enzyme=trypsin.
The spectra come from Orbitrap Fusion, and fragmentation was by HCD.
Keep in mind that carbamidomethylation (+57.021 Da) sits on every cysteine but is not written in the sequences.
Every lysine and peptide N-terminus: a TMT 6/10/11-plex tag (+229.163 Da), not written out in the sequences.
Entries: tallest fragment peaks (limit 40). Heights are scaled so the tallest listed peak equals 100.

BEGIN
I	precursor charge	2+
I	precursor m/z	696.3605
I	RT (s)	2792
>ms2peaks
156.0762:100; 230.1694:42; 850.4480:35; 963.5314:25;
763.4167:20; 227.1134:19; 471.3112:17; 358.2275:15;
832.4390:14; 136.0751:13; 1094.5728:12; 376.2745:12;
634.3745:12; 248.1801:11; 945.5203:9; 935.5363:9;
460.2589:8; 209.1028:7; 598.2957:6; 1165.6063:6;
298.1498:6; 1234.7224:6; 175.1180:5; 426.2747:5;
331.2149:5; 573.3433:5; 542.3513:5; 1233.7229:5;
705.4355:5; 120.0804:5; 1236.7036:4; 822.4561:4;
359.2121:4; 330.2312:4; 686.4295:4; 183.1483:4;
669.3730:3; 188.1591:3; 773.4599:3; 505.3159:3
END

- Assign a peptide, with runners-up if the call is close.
  QLYESLMAAH
P(correct): 99%

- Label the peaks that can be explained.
  - 136.0751: imm(Y)
- 156.0762: y(1)
- 209.1028: y(2)-H2O
- 227.1134: y(2)
- 230.1694: intact tag
- 298.1498: y(3)
- 330.2312: a(1)
- 358.2275: b(1)
- 471.3112: b(2)
- 634.3745: b(3)
- 763.4167: b(4)
- 822.4561: a(5)
- 832.4390: b(5)-H2O
- 850.4480: b(5)
- 935.5363: a(6)
- 945.5203: b(6)-H2O
- 963.5314: b(6)
- 1094.5728: b(7)
- 1165.6063: b(8)